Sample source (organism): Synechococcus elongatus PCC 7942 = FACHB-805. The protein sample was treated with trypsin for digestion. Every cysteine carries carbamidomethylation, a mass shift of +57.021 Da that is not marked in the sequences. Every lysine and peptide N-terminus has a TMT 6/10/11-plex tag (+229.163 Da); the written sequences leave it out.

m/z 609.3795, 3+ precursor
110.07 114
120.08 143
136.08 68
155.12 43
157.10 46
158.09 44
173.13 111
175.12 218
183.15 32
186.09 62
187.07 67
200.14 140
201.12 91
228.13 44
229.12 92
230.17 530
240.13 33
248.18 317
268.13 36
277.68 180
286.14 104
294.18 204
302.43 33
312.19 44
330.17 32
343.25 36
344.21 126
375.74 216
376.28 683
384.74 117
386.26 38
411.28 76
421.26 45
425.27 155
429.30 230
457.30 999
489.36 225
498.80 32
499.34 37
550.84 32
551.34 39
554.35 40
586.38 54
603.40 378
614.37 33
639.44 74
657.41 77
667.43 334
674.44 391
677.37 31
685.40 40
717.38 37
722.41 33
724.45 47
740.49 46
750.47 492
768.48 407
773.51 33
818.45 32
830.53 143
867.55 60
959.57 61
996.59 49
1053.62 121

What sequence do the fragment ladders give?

The precursor has m/z 609.3795 and charge 3+, which gives a neutral mass of 1825.117 Da.

The y series goes from the C-terminus, and its starting value is water plus a proton (19.018):
y1 376.28: +357.26 = K(+229.16)
y2 489.36: +113.08 = L/I
y3 603.40: +114.04 = N
y4 674.44: +71.04 = A
y5 773.51: +99.07 = V
y6 830.53: +57.02 = G
y7 959.57: +129.04 = E
Subtracting the last y ion from MH+: 866.55 = an unassigned stretch

We read the b series from the N-terminus, starting from a proton (1.007):
b 344.21: +343.20 = a gap consistent with N, or G + G, after taking off the terminal +229.16
b 457.30: +113.09 = L/I
b 554.35: +97.05 = P
b 667.43: +113.08 = L/I
b 768.48: +101.05 = T
b 867.55: +99.07 = V
b 996.59: +129.04 = E
b 1053.62: +57.03 = G

Putting the steps together: <gap 343.20>LPLTVEGVANLK. This is not a full sequence. Each L may be isoleucine.

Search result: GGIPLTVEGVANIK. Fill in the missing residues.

343.20: (+229.16)-GG, 343.206 by calculation
Whole peptide: calculated 1825.108 Da, measured 1825.117.

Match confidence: 0.99
Fragment annotation: 157.10: int(GV); 158.09: int(AN-CO); 173.13: int(TV-CO); 186.09: int(AN); 187.07: int(EG); 200.14: int(NI-CO); 201.12: int(TV); 228.13: int(NI); 229.12: int(VE); 230.17: tag ion; 268.13: int(VEG-H2O); 286.14: int(VEG); 294.18: int(PLT-H2O); 312.19: int(PLT); 330.17: int(TVE); 344.21: b2; 376.28: y1; 425.27: int(IPLT); 429.30: a3; 457.30: b3; 489.36: y2; 554.35: b4; 586.38: y3-NH3; 603.40: y3; 639.44: a5; 657.41: y4-NH3; 667.43: b5; 674.44: y4; 740.49: a6; 750.47: b6-H2O; 768.48: b6; 773.51: y5; 830.53: y6; 867.55: b7; 959.57: y7; 996.59: b8; 1053.62: b9